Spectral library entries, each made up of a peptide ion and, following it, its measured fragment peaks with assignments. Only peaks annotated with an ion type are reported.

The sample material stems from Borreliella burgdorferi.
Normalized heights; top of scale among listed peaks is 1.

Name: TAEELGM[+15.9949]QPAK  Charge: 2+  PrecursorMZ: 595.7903
-----
(86.097 0.204) = L/I immonium
(101.071 0.081) = Q immonium
(102.055 0.104) = E immonium
(129.102 0.576) = y(1)-H2O
(130.086 0.101) = y(1)-NH3
(145.097 0.793) = a(2)
(147.113 0.197) = y(1)
(173.092 0.804) = b(2)
(201.087 0.117) = int. AE
(218.150 0.058) = y(2)
(226.119 0.090) = int. QP
(231.098 0.081) = int. EE-CO
(241.082 0.098) = int. EE-H2O
(259.093 0.206) = int. EE
(284.125 0.078) = b(3)-H2O
(302.135 0.257) = b(3)
(315.203 0.587) = y(3)
(330.130 0.079) = int. AEE
(333.123 0.058) = int. GM[+15.9949]Q
(380.705 0.061) = y(7)++
(413.167 0.051) = b(4)-H2O
(425.251 0.063) = y(4)-H2O
(426.235 0.119) = y(4)-NH3
(431.178 0.159) = b(4)
(443.262 0.074) = y(4)
(446.206 0.063) = int. LGM[+15.9949]Q
(583.320 0.299) = y(6)-CH4SO
(590.297 0.130) = y(5)
(647.318 1.000) = y(6)
(696.404 0.248) = y(7)-CH4SO
(760.402 0.603) = y(7)
(825.445 0.240) = y(8)-CH4SO
(871.432 0.095) = y(8)-H2O
(889.443 0.453) = y(8)
(954.488 0.290) = y(9)-CH4SO
(1000.474 0.093) = y(9)-H2O
(1018.486 0.455) = y(9)
-----
Reliability: 0.99

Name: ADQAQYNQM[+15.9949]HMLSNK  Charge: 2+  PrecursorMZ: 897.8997
-----
(101.071 0.477) = Q immonium
(129.102 0.324) = y(1)-H2O
(147.113 0.178) = y(1)
(187.071 0.214) = b(2)
(200.103 0.247) = int. QA
(244.093 0.226) = int. DQ
(244.129 0.099) = y(2)-NH3
(261.156 0.304) = y(2)
(297.120 0.119) = b(3)-H2O
(298.104 0.122) = b(3)-NH3
(315.131 1.000) = b(3)
(328.162 0.118) = int. QAQ
(348.188 0.709) = y(3)
(368.157 0.123) = b(4)-H2O
(386.168 0.546) = b(4)
(461.273 0.438) = y(4)
(514.227 0.196) = b(5)
(592.314 0.288) = y(5)
(677.291 0.106) = b(6)
(696.808 0.107) = y(11)-NH3++
(729.373 0.420) = y(6)
(740.840 0.124) = y(12)++
(796.358 0.097) = y(13)-NH3++
(812.411 0.171) = y(7)-CH4SO
(865.904 0.144) = precursor-CH4SO++
(876.406 0.131) = y(7)
(889.380 0.097) = precursor-NH3++
(940.468 0.133) = y(8)-CH4SO
(1004.466 0.134) = y(8)
(1054.514 0.446) = y(9)-CH4SO
(1118.511 0.439) = y(9)
(1203.488 0.133) = b(10)
(1217.575 0.684) = y(10)-CH4SO
(1264.544 0.095) = y(10)-NH3
(1270.530 0.126) = b(11)-CH4SO
(1281.573 0.550) = y(10)
(1334.540 0.129) = b(11)
(1345.635 0.265) = y(11)-CH4SO
(1383.613 0.141) = b(12)-CH4SO
(1392.608 0.194) = y(11)-NH3
(1409.632 0.194) = y(11)
(1416.671 0.198) = y(12)-CH4SO
(1447.610 0.128) = b(12)
(1463.642 0.100) = y(12)-NH3
(1480.666 0.143) = y(12)
-----
Reliability: 0.99